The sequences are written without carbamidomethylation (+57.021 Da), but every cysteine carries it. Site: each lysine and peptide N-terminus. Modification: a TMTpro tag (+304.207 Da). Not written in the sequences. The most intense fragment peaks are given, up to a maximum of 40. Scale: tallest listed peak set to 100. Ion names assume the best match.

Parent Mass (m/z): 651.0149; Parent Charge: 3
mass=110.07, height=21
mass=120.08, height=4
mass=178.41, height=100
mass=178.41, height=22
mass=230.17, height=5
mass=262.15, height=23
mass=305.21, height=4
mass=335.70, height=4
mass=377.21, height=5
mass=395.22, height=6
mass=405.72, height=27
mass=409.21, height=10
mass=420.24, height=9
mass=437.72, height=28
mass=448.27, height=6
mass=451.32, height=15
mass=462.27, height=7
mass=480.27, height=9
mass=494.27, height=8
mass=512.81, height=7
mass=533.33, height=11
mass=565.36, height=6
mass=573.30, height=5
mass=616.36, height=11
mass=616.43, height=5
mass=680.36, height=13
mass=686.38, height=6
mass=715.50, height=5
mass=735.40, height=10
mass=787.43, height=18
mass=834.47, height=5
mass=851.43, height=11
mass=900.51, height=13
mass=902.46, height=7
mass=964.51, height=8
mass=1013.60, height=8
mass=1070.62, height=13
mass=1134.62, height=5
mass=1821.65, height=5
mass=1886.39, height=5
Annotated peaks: 262.15 y2; 851.43 y7; 964.51 y8; 1134.62 y10; 420.24 b1; 533.33 b2; 680.36 b3; 409.21 b4(2+); 437.72 b5(2+); 494.27 b6(2+); 573.30 y5-CH4SO; 686.38 y6-CH4SO; 787.43 y7-CH4SO; 900.51 y8-CH4SO; 1013.60 y9-CH4SO; 1070.62 y10-CH4SO; 616.36 b3-CH4SO; 110.07 immonium H; 305.21 intact tag
First choice: DLM(+15.99)HGLITLM(+15.99)LDSR [99%]
Elemental formula: C77[13C]7H144N20[15N]2O26S2
Monoisotopic mass: 1950.0239 Da
Backbone bonds with an ion: 8 of 13
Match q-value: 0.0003
Protein match: Cytoskeleton-associated protein 5 (CKAP5, Q14008)
Residues: 1641-1654
Measured neutral mass: 1950.023 Da
Order not shown by the fragments: T8-D12, S13-R14

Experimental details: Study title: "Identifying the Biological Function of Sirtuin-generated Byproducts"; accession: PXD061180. The sample material stems from Homo sapiens. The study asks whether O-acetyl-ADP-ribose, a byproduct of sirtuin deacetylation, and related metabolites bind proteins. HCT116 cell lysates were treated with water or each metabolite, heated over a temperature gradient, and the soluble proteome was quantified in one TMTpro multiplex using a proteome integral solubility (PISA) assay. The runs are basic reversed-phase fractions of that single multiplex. Proteins were digested with trypsin. Fragmentation: HCD; instrument: Orbitrap Fusion Lumos.